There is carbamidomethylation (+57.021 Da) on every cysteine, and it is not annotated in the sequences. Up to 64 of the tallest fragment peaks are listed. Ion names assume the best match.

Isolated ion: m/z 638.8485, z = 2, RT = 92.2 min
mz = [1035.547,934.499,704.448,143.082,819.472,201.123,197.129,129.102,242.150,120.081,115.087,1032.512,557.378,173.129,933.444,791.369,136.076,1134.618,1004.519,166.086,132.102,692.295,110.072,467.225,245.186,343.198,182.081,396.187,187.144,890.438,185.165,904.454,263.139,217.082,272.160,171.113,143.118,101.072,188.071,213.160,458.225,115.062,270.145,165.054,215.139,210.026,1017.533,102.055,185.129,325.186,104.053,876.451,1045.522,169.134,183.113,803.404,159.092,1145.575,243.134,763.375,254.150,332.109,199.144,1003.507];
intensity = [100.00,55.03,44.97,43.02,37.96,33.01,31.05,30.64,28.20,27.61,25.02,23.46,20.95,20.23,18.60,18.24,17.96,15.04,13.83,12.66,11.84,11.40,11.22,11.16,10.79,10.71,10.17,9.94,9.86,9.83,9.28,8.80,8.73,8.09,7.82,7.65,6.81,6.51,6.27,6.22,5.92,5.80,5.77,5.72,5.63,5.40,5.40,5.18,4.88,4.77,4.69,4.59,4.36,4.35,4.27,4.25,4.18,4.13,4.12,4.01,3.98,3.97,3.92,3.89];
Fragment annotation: 1035.547 [y9], 934.499 [y8], 704.448 [y6], 143.082 [b2], 819.472 [y7], 201.123 [int VT], 242.150 [b3], 120.081 [imm F], 115.087 [a2], 1032.512 [b10], 557.378 [y5], 173.129 [int VT-CO], 933.444 [b9], 1134.618 [y10], 1004.519 [a10], 132.102 [y1], 467.225 [b9++], 245.186 [y2], 343.198 [b4], 185.165 [int VI-CO], 217.082 [int TD], 272.160 [int AVT], 171.113 [int AV], 143.118 [int AV-CO], 213.160 [int VI], 458.225 [b5], 1017.533 [y9-H2O], 325.186 [b4-H2O], 183.113 [int VT-H2O], 254.150 [int AVT-H2O], 332.109 [int TDD]
Match: AAVTDDFGRVIL
Assignment confidence: near certain, 99%
Chemical formula: C57H93N15O18 | Calculated monoisotopic mass: 1275.6823 Da | Precursor error: +0.1 ppm | Share of listed intensity explained: 68% | Protein's organism: Homo sapiens | Order not fixed by the main ion series: G8-R9

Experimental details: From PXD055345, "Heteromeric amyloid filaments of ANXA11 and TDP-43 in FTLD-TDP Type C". Sample source (organism): Homo sapiens. The sample: material: prefrontal cortex, sarkosyl-insoluble filament extract; clinical group: FTLD-TDP type C; extract: sarkosyl-insoluble, chymotrypsin digest; fraction: 3. The protein sample was treated with chymotrypsin for digestion. Run on Q Exactive Plus, fragmented with HCD.